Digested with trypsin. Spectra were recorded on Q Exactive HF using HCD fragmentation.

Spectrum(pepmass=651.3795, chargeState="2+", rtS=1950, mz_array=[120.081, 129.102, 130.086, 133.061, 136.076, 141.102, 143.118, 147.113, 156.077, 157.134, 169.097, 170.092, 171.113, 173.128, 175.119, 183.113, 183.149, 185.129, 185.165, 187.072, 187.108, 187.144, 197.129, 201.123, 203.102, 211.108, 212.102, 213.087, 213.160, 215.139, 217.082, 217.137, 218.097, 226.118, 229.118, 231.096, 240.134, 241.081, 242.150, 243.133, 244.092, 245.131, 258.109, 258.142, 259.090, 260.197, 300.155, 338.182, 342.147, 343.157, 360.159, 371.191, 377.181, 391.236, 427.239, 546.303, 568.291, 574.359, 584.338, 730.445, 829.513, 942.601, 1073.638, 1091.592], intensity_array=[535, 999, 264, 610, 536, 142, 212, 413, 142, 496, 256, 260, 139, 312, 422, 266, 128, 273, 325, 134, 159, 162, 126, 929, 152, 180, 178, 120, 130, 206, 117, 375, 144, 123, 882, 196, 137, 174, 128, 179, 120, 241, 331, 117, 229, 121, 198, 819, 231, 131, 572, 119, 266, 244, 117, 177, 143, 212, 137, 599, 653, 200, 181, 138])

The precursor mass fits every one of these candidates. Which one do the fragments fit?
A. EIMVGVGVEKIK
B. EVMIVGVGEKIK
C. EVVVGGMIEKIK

Chosen: B (EVMIVGVGEKIK). Matched b and y fragment ions: 4 for A, 9 for B and 4 for C.

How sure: 0.99
Fragment assignments: 129.102 -> y1-H2O; 130.086 -> y1-NH3; 147.113 -> y1; 201.123 -> a2; 211.108 -> b2-H2O; 229.118 -> b2; 260.197 -> y2; 342.147 -> b3-H2O; 360.159 -> b3; 574.359 -> y5; 730.445 -> y7; 829.513 -> y8; 942.601 -> y9; 1073.638 -> y10